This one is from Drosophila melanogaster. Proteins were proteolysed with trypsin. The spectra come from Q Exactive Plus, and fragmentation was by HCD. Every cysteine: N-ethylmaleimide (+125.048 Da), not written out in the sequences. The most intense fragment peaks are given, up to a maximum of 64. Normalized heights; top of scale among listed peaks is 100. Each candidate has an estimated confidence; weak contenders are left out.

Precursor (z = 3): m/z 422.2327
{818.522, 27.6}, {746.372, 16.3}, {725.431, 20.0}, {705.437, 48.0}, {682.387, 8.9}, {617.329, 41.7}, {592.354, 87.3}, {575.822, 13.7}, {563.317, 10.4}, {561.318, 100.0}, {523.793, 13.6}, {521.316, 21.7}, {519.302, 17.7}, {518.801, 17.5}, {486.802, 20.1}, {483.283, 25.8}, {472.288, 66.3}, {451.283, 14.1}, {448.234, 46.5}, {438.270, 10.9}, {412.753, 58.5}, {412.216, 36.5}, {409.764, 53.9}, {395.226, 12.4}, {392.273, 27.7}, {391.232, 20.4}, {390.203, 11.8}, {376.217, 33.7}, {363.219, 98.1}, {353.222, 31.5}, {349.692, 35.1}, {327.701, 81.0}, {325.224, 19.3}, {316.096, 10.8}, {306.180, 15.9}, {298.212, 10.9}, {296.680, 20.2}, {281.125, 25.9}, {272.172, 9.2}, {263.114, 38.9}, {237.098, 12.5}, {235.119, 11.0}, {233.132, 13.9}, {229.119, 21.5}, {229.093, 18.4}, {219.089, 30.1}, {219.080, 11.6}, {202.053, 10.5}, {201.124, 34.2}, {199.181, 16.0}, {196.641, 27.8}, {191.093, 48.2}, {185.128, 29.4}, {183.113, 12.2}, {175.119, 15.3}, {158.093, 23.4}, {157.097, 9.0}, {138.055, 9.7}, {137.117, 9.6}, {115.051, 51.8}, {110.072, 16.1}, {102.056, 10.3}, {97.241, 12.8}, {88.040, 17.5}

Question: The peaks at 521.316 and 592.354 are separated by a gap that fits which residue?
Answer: The observed gap, 71.038, agrees with the residue mass of alanine (A), 71.037.

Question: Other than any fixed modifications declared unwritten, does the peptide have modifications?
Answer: Yes (oxidation on M5, a heavy SILAC label on K11 and a heavy SILAC label on R12).

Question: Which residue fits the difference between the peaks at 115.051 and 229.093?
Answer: Subtraction gives 114.042, which matches the residue mass of asparagine (N) (114.043).

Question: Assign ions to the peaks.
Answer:
| m/z | ion |
|---|---|
| 592.354 | y5 |
| 409.764 | y7++ |
| 115.051 | b2 |
| 705.437 | y6 |
| 353.222 | y6++ |
| 185.128 | y1 |
| 196.641 | y3++ |
| 392.273 | y3 |
| 818.522 | y7 |
| 483.283 | y8++ |
| 521.316 | y4 |
| 296.680 | y5++ |
| 486.802 | y9-CH4SO++ |
| 229.093 | b3 |
| 519.302 | y9++ M+1 |
| 518.801 | y9++ |
| 451.283 | y8-CH4SO++ |
| 575.822 | y10++ |
| 298.212 | internal IIA |
| 102.056 | imm E |

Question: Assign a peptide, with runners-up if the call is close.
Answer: GGNAM(+15.99)IIAEAK(+8.01)R(+10.01)
Estimated probability: 0.99
Could also be: nothing close

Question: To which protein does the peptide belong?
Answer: T-complex protein 1 subunit epsilon (CCT5, Q7KKI0), residues 390 to 401; number of other genes with the same peptide: 1.

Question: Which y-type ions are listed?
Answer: y1, y3, y4, y5, y6, y7, y8, y9 and y10.

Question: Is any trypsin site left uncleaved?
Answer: None present.